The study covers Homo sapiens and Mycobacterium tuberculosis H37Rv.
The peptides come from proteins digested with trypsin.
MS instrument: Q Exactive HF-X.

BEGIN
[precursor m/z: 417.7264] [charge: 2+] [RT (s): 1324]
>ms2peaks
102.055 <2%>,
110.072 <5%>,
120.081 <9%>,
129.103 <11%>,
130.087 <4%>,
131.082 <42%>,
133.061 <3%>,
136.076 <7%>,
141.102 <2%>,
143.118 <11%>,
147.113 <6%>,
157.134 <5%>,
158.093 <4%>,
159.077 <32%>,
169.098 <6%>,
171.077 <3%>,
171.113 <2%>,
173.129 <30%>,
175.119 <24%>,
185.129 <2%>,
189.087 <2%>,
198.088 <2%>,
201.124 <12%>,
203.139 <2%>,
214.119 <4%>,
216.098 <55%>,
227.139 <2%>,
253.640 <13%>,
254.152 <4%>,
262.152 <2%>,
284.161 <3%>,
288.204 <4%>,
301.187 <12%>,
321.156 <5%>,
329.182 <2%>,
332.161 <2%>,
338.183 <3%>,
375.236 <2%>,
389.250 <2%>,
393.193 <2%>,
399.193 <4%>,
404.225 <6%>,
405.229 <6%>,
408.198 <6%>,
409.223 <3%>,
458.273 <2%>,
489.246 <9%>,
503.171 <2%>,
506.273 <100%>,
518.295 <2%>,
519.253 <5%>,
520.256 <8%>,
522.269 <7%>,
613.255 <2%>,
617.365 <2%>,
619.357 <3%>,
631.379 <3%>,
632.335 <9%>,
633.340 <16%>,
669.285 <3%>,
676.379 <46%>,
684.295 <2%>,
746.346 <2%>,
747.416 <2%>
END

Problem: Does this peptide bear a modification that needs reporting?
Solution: None to report.

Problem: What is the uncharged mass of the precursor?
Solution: 833.438 Da, found by subtracting 1.00728 from the m/z and multiplying the difference by 2.

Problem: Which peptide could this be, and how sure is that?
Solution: SAGLPAYR
ID confidence: 99%

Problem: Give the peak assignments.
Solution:
* 131.082 = a2
* 136.076 = Imm-Y
* 141.102 = internal PA-CO
* 143.118 = internal GL-CO
* 158.093 = y1-NH3
* 159.077 = b2
* 169.098 = internal PA
* 171.113 = internal GL
* 175.119 = y1
* 198.088 = b3-H2O
* 216.098 = b3
* 253.640 = y4^2+
* 301.187 = a4
* 321.156 = y2-NH3
* 329.182 = b4
* 332.161 = internal PAY
* 338.183 = y2
* 409.223 = y3
* 489.246 = y4-NH3
* 506.273 = y4
* 619.357 = y5
* 676.379 = y6
* 747.416 = y7